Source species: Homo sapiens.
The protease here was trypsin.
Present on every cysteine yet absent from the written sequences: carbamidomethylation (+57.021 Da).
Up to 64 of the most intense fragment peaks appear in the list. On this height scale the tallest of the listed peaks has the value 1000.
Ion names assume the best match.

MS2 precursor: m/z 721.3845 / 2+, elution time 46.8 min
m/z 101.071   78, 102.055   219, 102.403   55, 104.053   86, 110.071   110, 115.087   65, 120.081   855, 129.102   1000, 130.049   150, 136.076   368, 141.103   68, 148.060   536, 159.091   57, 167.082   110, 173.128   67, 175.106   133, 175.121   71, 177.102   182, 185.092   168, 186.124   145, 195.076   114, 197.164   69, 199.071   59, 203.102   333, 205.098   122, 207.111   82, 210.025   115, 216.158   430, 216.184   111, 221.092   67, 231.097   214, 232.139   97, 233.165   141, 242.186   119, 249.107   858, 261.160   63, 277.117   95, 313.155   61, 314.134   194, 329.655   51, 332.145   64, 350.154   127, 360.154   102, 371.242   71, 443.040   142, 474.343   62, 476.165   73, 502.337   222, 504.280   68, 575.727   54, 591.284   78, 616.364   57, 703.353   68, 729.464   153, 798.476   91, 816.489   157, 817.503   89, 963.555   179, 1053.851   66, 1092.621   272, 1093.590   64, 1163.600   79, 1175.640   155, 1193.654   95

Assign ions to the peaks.
148.060  y1
249.107  y2
350.154  y3
242.186  b2
502.337  b4
729.464  b7
816.489  b8
963.555  b9
1193.654  b11
130.049  y1-H2O
231.097  y2-H2O
332.145  y3-H2O
371.242  b3-H2O
798.476  b8-H2O
1175.640  b11-H2O
474.343  a4
175.106  TT-CO internal
185.092  TT-H2O internal
203.102  TT internal
233.165  LF-CO internal
261.160  LF internal
277.117  FE internal
102.055  E immonium
120.081  F immonium

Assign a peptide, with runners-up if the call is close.
1. KLFIGGLSFETTE - 99%

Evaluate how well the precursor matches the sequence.
The expected m/z is 721.3823, making the error +3.1 ppm.

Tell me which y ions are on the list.
y1, y2 and y3.

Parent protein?
Heterogeneous nuclear ribonucleoproteins A2/B1 (HNRNPA2B1, P22626), residues 22 to 34.

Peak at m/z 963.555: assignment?
The annotation at m/z 963.555 is b9, which stands for the first 9 residues (KLFIGGLSF), charge 1+.